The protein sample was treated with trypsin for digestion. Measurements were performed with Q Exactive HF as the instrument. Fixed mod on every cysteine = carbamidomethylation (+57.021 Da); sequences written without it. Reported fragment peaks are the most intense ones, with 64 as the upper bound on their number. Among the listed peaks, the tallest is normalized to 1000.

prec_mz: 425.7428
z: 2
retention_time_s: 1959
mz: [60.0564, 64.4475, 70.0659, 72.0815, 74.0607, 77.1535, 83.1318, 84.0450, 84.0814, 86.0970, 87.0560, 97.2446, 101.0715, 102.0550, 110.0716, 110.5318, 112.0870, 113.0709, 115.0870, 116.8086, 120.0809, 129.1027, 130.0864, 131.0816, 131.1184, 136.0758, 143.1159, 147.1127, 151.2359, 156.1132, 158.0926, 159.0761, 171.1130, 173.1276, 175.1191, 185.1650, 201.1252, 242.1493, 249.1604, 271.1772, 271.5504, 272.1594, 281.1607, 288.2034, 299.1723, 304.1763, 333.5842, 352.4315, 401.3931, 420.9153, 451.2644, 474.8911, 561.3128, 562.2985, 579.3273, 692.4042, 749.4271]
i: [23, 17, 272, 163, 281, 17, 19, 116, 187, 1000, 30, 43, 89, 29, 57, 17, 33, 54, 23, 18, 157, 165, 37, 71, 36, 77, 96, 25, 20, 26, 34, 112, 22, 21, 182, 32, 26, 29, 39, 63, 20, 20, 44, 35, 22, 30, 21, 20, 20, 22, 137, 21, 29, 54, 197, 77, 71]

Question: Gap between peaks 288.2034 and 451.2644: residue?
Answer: The gap comes to 163.0610. The residue that fits is tyrosine (Y), residue mass 163.0633.

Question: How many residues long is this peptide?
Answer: It contains 7 residues.

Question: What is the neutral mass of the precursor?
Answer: By the relation M = (m/z − 1.00728) × 2, M is 849.471 Da.

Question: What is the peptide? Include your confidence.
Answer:
  TGLQYLR [99%]

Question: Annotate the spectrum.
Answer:
175.1191,y1
288.2034,y2
451.2644,y3
579.3273,y4
692.4042,y5
749.4271,y6
159.0761,b2
272.1594,b3
158.0926,y1-NH3
271.1772,y2-NH3
561.3128,y4-H2O
562.2985,y4-NH3
74.0607,a1
131.0816,a2
143.1159,int(GL-CO)
171.1130,int(GL)
242.1493,int(LQ)
299.1723,int(GLQ)
84.0450,Imm-Q-NH3
86.0970,Imm-L/I
101.0715,Imm-Q
112.0870,Imm-R-NH3
136.0758,Imm-Y